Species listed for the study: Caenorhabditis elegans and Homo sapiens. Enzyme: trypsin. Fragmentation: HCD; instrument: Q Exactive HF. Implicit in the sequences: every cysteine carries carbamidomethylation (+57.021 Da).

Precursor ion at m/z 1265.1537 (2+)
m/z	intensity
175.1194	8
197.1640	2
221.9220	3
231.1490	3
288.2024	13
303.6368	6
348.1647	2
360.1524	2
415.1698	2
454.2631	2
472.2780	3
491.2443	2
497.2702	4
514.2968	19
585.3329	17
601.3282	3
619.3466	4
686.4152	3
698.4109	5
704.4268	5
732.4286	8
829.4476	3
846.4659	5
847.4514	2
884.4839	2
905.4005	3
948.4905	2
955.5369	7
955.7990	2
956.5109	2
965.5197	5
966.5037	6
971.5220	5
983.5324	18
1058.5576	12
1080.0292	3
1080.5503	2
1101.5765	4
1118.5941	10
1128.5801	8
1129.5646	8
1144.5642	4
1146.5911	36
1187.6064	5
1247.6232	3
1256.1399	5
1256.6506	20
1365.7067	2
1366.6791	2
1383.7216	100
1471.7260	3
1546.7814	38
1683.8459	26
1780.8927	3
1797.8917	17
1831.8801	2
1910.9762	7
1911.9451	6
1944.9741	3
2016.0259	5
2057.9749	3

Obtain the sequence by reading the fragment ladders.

For the precursor at m/z 1265.1537 in charge state 2+, the neutral mass is 2528.293 Da.

The y ladder begins at 19.018 (water plus a proton) and is read from the C-terminus:
y1 175.1194: +156.1016 = R
y2 288.2024: +113.0830 = L/I
y4 514.2968: +226.0944 = maybe E + P; order not shown
y5 585.3329: +71.0361 = A
y6 698.4109: +113.0780 = L/I
y7 884.4839: +186.0730 = W
y8 971.5220: +87.0381 = S
y9 1058.5576: +87.0356 = S
y10 1187.6064: +129.0488 = E
y12 1383.7216: +196.1152 = maybe P + V; order not shown
y13 1546.7814: +163.0598 = Y
y14 1683.8459: +137.0645 = H
y15 1797.8917: +114.0458 = N
y16 1910.9762: +113.0845 = L/I
The whole peptide (MH+) lies 618.32 above the last y ion, matching unidentified residues

b-ion series, N-terminus onward, starting at 1.007 (a proton):
b? 472.2780: +471.2707 = unidentified residues
b? 619.3466: +147.0686 = F
b? 732.4286: +113.0820 = L/I
b? 846.4659: +114.0373 = N
b? 983.5324: +137.0665 = H
b? 1146.5911: +163.0587 = Y
b? 1831.8801: +685.2890 = unidentified residues
b? 1944.9741: +113.0940 = L/I
b? 2016.0259: +71.0518 = A

So far the sequence reads [gap 471.2707]FLNHY[gap 196.1152]ESSWLA[gap 226.0944]LR, with masses in place of the unread parts. Mass does not tell L from I, so L stands for either.

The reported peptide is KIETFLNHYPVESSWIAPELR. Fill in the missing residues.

471.2707: KIET, 471.269 by calculation
196.1152: PV, 196.121 by calculation
226.0944: PE, 226.095 by calculation
Whole peptide: calculated 2528.306 Da, measured 2528.293.

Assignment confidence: almost certain, 99%
Annotated peaks: 175.1194: y1, 288.2024: y2, 415.1698: internal NHY, 454.2631: b4-H2O, 472.2780: b4, 497.2702: y4-NH3, 514.2968: y4, 585.3329: y5, 601.3282: b5-H2O, 619.3466: b5, 698.4109: y6, 704.4268: a6, 732.4286: b6, 829.4476: b7-NH3, 846.4659: b7, 884.4839: y7, 955.5369: a8, 965.5197: b8-H2O, 966.5037: b8-NH3, 971.5220: y8, 983.5324: b8, 1058.5576: y9, 1080.0292: y18 2+, 1118.5941: a9, 1128.5801: b9-H2O, 1129.5646: b9-NH3, 1144.5642: y19 2+, 1146.5911: b9, 1187.6064: y10, 1256.1399: p-H2O 2+, 1256.6506: p-NH3 2+, 1365.7067: y12-H2O, 1366.6791: y12-NH3, 1383.7216: y12, 1546.7814: y13, 1683.8459: y14, 1780.8927: y15-NH3, 1797.8917: y15, 1831.8801: b15, 1910.9762: y16, 1944.9741: b16, 2016.0259: b17